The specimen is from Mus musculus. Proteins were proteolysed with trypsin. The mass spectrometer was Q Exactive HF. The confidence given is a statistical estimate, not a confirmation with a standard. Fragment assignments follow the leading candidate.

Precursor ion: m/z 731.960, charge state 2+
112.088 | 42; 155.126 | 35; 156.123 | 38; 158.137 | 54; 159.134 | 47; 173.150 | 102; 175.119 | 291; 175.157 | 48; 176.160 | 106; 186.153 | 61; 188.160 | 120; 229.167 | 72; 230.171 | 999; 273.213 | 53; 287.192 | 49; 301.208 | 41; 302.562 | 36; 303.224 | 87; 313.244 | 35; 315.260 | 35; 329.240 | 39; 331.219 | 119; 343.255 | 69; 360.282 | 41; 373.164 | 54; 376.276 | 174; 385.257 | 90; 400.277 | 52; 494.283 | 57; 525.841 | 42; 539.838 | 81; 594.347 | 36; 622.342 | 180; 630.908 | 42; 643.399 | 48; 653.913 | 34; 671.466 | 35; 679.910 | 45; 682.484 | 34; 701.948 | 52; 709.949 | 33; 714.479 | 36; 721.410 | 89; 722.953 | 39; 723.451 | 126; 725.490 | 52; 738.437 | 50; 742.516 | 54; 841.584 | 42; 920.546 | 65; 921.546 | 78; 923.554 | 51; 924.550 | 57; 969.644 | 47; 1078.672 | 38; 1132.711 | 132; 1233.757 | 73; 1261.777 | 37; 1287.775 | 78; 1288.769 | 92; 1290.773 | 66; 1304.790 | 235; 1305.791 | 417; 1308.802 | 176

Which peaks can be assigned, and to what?
175.119 -> y1 +R, 385.257 -> y3 +PI, 742.516 -> y4 +K(tmt), 841.584 -> y5 +V, 969.644 -> y6 +Q, 1132.711 -> y7 +Y, 331.219 -> b1 +(tmt)-T, 494.283 -> b2 +Y, 622.342 -> b3 +Q, 721.410 -> b4 +V, 1078.672 -> b5 +K(tmt), 539.838 -> b5^2, 725.490 -> y4-17, 303.224 -> a1, 594.347 -> a3, 722.953 -> precursor-18^2, 723.451 -> precursor-17^2, 112.088 -> immonium R-17, 230.171 -> whole tag

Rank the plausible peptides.
#1 (tmt)-TYQVK(tmt)PIR, 0.90

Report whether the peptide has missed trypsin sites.
Count: 0.

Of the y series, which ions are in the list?
y1, y3, y4, y5, y6 and y7.